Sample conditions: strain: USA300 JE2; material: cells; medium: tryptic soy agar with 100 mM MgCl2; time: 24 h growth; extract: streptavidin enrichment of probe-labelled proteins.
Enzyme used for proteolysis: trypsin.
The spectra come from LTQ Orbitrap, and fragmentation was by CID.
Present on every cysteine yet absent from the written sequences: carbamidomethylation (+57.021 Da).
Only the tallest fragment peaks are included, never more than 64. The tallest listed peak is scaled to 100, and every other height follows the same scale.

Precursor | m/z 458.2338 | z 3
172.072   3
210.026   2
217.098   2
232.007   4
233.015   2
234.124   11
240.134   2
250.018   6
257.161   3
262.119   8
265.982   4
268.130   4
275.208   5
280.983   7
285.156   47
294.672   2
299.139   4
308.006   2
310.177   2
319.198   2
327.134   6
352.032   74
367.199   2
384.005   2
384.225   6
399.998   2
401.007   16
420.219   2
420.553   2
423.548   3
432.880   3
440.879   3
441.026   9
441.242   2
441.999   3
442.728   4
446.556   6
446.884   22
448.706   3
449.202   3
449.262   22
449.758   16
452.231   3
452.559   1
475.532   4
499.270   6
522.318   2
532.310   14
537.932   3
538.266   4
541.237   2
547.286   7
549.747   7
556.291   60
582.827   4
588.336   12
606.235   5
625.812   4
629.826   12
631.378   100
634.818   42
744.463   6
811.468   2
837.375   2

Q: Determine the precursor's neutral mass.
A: Neutral mass = 3 × (m/z − 1.00728) = 1371.680 Da.

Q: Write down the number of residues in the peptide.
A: 11 amino acid residues.

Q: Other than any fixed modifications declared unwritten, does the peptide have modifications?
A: No.

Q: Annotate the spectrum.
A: a2 (234.124) | b2 (262.119) | y2 (275.208) | y10^3 (420.219) | y10^3 iso1 (420.553) | y7^2 (442.728) | prec-18^3 (452.231) | prec-17^3 (452.559) | y8^2 (499.270) | b9-17^2 (541.237) | y9-18^2 (547.286) | b9^2 (549.747) | y9^2 (556.291) | y10^2 (629.826)

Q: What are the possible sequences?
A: NFNIEDHIDKK - 98%